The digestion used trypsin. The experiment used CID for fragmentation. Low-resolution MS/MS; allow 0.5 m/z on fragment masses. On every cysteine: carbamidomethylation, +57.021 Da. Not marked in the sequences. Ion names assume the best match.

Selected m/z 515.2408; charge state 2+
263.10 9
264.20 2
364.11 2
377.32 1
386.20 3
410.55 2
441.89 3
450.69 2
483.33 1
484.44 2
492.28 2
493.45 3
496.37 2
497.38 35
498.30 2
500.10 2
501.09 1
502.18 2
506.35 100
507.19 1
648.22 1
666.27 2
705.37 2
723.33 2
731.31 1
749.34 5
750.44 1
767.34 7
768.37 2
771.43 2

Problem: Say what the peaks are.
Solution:
| m/z | ion |
|---|---|
| 263.10 | y2 +PF |
| 386.20 | y7++ |
| 450.69 | y8++ +E |
| 767.34 | b7 |
| 441.89 | y8-H2O++ |
| 749.34 | b7-H2O |
| 506.35 | p-H2O++ |
| 750.44 | b7-H2O M+1 |
| 768.37 | b7 M+1 |

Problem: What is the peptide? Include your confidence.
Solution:
1. EEGGRHTPF (high, 99%)

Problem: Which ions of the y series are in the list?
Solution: y2, y7 and y8.

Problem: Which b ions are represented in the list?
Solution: b7.